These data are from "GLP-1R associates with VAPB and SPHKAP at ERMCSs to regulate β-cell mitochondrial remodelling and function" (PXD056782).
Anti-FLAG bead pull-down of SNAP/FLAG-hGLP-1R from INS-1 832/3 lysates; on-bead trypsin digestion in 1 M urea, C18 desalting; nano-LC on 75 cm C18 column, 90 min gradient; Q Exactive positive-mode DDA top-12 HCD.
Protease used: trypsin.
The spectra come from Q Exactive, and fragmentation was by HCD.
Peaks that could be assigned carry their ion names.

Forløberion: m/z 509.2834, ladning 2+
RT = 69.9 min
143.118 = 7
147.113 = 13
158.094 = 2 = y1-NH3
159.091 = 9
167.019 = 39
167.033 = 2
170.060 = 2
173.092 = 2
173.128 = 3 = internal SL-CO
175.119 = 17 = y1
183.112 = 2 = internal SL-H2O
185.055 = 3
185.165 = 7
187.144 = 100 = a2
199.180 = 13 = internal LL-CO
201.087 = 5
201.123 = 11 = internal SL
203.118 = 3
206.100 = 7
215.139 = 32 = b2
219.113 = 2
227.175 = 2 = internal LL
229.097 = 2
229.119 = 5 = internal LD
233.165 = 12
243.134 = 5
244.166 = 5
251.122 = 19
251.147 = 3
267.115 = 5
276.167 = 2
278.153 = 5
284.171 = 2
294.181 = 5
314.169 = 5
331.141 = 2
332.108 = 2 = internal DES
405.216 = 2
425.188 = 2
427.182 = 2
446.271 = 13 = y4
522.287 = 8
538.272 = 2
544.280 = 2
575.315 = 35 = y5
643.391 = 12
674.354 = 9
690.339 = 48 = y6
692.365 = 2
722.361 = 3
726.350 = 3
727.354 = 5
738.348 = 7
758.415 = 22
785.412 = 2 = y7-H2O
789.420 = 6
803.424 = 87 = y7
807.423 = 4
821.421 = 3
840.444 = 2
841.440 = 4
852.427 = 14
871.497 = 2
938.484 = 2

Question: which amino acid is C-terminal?
R, arginine.

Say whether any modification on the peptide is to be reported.
Negative.

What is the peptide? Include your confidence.
  TLLDESLAR (prob. 98%)

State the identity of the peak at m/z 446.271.
You are looking at y4 at m/z 446.271, which corresponds to the last 4 residues (SLAR), charge 1+.